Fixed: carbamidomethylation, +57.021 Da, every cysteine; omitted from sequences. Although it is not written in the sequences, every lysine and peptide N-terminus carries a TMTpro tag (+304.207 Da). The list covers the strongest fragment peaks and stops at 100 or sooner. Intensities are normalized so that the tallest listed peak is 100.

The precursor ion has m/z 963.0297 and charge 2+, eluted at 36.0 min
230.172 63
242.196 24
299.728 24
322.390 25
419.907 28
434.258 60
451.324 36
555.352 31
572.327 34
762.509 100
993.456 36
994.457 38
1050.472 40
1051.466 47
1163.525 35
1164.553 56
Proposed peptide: EHCFDGIPITK
Probability: 99%
Modified residues: only the fixed ones | Molecular formula: C74[13C]14H139N17[15N]4O24S | Monoisotopic mass: 1924.0374 Da | Precursor error: +3.9 ppm | Matched intensity: 46% | Order not shown by the fragments: H2-D5, P8-T10
Peak annotations:
y1 +K: 451.324
y4 +PIT: 762.509
b1 +E: 434.258
b5: 993.456
b6 +G: 1050.472
b5 iso1: 994.457

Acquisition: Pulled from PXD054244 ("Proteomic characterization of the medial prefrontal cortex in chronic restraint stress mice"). The analysed material came from Mus musculus. The enzyme used for digestion was trypsin. Instrument = Orbitrap Fusion Lumos.